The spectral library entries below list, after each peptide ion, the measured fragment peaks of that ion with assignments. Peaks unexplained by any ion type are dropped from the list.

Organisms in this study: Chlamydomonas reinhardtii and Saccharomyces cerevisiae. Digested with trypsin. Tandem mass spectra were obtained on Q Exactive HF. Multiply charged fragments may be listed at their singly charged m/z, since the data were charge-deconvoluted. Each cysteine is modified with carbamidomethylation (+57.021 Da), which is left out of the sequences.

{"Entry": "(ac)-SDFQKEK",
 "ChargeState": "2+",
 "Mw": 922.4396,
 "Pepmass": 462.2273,
 "masses": [129.103, 84.081, 120.081, 102.055, 679.379, 147.113, 130.087, 88.040, 227.067, 794.406, 130.050, 258.145, 532.309, 101.072, 404.251, 84.045, 514.301],
 "heights": [999, 818, 768, 492, 465, 460, 442, 317, 312, 271, 249, 196, 192, 167, 162, 135, 84],
 "annotation": ["y1-H2O", "K-NH3 immonium", "F immonium", "a1", "y5", "y1", "y1-NH3", "D immonium", "b2-H2O", "y6", "b1", "y2-H2O", "y4", "Q immonium", "y3", "E-H2O immonium", "y4-H2O"]}
Confidence: 99%

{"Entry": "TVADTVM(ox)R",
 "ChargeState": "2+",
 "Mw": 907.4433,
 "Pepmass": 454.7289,
 "masses": [173.129, 644.336, 201.124, 708.335, 458.273, 522.271, 72.081, 175.119, 573.297, 637.300, 74.061, 171.113, 143.118, 272.161, 421.221, 183.113, 288.119, 387.189],
 "heights": [999, 369, 236, 190, 94, 72, 61, 56, 56, 52, 29, 26, 16, 15, 14, 11, 11, 10],
 "annotation": ["a2", "y6-CH4SO", "b2", "y6", "y4-CH4SO", "y4", "V immonium", "y1", "y5-CH4SO", "y5", "a1", "int(VA)", "int(VA-CO)", "b3", "y3", "b2-H2O", "int(ADT)", "b4"]}
Confidence: 99%